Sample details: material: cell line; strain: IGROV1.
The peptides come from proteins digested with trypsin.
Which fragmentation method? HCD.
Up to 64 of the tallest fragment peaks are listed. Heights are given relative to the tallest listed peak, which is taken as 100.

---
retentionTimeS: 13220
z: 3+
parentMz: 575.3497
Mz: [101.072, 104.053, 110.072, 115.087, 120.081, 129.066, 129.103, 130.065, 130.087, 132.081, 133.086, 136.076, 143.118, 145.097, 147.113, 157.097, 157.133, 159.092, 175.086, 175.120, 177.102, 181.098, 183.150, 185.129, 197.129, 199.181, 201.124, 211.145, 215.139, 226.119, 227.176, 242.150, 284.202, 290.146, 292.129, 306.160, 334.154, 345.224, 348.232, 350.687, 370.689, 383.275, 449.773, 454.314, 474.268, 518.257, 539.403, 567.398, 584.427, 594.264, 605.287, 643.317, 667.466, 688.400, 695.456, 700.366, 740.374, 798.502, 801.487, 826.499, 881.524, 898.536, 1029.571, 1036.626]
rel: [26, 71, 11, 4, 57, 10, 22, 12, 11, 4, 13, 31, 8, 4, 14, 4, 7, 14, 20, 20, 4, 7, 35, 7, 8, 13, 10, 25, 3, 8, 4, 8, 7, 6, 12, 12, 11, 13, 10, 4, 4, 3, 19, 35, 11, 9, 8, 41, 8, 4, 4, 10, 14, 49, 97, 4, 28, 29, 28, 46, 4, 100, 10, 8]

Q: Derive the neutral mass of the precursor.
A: 1723.027 Da, where the mass equals 3 times (m/z − 1.00728).

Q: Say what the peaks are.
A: 175.120 -> y1, 345.224 -> y3, 474.268 -> y4, 688.400 -> y6, 801.487 -> y7, 898.536 -> y8, 449.773 -> y8(2+), 1029.571 -> y9, 383.275 -> b3, 454.314 -> b4, 567.398 -> b5, 284.202 -> b5(2+), 695.456 -> b6, 348.232 -> b6(2+), 826.499 -> b7, 1036.626 -> b9, 539.403 -> a5, 667.466 -> a6, 798.502 -> a7, 157.133 -> int. IA-CO, 183.150 -> int. PL-CO, 185.129 -> int. IA, 197.129 -> int. LT-H2O, 199.181 -> int. LI-CO, 211.145 -> int. PL, 215.139 -> int. LT, 227.176 -> int. LI, 242.150 -> int. LQ, 101.072 -> Imm-Q, 104.053 -> Imm-M

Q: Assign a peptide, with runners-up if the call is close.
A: RLIALQMPLLTEGIR, near certain, 99%

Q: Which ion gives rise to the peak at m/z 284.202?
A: The ion b5(2+) accounts for m/z 284.202: the first 5 residues (RLIAL), charge 2+.

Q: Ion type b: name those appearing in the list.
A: b3, b4, b5, b6, b7 and b9.

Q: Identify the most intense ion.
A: m/z 898.536, ion y8, the last 8 residues (PLLTEGIR), charge 1+.

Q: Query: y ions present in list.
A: y1, y3, y4, y6, y7, y8 and y9.